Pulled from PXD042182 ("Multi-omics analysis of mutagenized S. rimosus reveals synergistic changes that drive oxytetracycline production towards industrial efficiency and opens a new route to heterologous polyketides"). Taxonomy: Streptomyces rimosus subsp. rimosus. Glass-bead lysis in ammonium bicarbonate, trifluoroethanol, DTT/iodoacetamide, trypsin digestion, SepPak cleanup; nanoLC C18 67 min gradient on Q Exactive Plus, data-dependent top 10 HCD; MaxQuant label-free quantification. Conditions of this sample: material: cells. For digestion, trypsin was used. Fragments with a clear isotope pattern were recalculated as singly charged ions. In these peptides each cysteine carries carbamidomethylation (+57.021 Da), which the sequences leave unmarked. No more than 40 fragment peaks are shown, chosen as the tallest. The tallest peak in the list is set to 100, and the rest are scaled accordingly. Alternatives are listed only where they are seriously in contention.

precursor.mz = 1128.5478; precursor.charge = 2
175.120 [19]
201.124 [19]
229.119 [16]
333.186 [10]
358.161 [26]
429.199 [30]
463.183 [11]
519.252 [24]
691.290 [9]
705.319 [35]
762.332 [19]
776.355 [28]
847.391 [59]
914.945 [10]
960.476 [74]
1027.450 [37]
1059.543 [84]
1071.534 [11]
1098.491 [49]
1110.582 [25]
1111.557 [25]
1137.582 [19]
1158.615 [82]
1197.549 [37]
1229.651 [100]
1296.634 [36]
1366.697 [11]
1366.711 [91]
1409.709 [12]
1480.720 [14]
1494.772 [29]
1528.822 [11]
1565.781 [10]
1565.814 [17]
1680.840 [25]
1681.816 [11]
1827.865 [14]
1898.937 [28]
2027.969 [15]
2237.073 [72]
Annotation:
* 175.120 = y1
* 201.124 = a2
* 229.119 = b2
* 333.186 = y3
* 358.161 = b3
* 429.199 = b4
* 463.183 = EAFD internal
* 519.252 = y5
* 691.290 = b6
* 705.319 = y7
* 762.332 = b7
* 776.355 = y8
* 847.391 = y9
* 960.476 = y10
* 1027.450 = b9
* 1059.543 = y11
* 1098.491 = b10
* 1158.615 = y12
* 1197.549 = b11
* 1229.651 = y13
* 1296.634 = b12
* 1366.711 = y14
* 1409.709 = b13
* 1494.772 = y15
* 1565.814 = y16
* 1680.840 = y17
* 1898.937 = y19
* 2027.969 = y20
Call: DIEAFDAQHAVVLAAGEGEASR
Estimated confidence: 99%
Modifications: none | Molecular formula: C96H150N28O35 | Calculated monoisotopic mass: 2255.0818 Da | Precursor error: -0.4 ppm | Matched intensity: 81% | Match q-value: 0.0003 | Stretches of unproven order: D1-I2, G16-E17, G18-E19, A20-S21